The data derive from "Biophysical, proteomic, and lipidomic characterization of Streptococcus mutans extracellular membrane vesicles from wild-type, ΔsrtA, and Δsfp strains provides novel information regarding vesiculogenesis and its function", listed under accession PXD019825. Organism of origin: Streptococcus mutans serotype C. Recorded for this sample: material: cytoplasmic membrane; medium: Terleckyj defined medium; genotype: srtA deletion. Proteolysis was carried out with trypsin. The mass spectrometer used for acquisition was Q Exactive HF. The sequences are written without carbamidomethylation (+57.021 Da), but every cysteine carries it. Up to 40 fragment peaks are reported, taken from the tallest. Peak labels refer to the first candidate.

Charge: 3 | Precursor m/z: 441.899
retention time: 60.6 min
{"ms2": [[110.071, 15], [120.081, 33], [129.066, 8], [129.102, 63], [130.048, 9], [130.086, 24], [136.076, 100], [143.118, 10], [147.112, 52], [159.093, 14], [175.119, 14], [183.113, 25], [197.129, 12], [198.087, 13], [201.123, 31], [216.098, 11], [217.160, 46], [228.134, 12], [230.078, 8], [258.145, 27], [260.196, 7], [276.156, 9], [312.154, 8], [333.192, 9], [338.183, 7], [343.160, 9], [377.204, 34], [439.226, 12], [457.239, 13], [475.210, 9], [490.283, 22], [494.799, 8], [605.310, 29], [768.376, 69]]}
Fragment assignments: y1 = 147.11, y2 = 276.16, y3 = 377.20, y4 = 490.28, y5 = 605.31, y6 = 768.38, b2 = 129.07, b5 = 457.24, y1-18 = 129.10, y1-17 = 130.09, y2-18 = 258.15, b4-18 = 338.18, b5-18 = 439.23, internal TV-18 = 183.11, internal NT-18 = 198.09, internal TV = 201.12, internal NT = 216.10, internal IN = 228.13, immonium Y = 136.08
Candidate sequences: {"AGINTVYDLTEK": 0.99}
Modified residues: none; Molecular formula: C58H94N14O21; Calculated monoisotopic mass: 1322.6718 Da; Bond coverage: 8 of 11; From protein: DNA-directed RNA polymerase subunit alpha (rpoA, Q8DS36); Organism: Streptococcus mutans; Neutral mass: 1322.675 Da; Order taken from the database: A1-G2, I3-T5